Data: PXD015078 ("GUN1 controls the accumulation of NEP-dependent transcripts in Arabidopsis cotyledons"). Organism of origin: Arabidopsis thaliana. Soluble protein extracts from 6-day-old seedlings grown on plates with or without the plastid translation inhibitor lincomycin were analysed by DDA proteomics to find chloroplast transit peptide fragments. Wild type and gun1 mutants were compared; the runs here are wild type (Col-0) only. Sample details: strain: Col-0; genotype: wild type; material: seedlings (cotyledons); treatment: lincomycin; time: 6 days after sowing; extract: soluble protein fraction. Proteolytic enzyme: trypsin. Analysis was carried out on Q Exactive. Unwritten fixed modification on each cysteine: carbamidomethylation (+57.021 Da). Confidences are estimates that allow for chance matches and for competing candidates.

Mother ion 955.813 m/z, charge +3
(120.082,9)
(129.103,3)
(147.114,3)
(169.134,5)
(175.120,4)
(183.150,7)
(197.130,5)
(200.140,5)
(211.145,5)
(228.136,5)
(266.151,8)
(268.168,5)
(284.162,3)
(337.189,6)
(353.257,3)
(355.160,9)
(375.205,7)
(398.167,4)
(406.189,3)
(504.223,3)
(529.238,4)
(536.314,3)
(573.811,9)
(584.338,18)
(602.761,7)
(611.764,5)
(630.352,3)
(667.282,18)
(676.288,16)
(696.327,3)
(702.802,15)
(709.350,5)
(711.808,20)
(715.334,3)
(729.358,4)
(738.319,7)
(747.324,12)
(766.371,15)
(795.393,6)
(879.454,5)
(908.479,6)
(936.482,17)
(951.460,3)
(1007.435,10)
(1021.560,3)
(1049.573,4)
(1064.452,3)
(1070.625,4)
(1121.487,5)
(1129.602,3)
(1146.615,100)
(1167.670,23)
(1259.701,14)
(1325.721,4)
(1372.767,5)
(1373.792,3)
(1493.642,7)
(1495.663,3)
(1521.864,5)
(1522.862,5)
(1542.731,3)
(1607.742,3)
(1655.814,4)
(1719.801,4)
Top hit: RGEADM(ox)M(ox)IAGGTEAAIIPIGLGGFVACR, 0.99
Mods: oxidation on M6 and oxidation on M7; Elemental formula: C121H201N35O39S3; Explained intensity: 69%; Cleavages seen: 17 of 27; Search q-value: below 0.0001; Observed mass: 2864.417 Da; Order not shown by the fragments: R1-D5, M6-A9, G23-V25, A26-C27
Assigned peaks: immonium F (120.082), y1 (175.120), internal-IP-CO (183.150), internal-IP (211.145), internal-GLG (228.136), internal-PIG (268.168), internal-LGGF (375.205), y3 (406.189), b9^2 (504.223), b5 (529.238), y11^2 (573.811), b12-H2O^2 (602.761), b12^2 (611.764), y12^2 (630.352), b13-H2O^2 (667.282), b13^2 (676.288), b14-H2O^2 (702.802), y6 (709.350), b14^2 (711.808), b15-H2O^2 (738.319), b15^2 (747.324), y7 (766.371), y8 (879.454), y9 (936.482), b9 (1007.435), y10 (1049.573), b10 (1064.452), b11 (1121.487), y11 (1146.615), y12 (1259.701), b15 (1493.642), b16-CH4SO (1542.731), b17-CH4SO (1655.814), b17 (1719.801)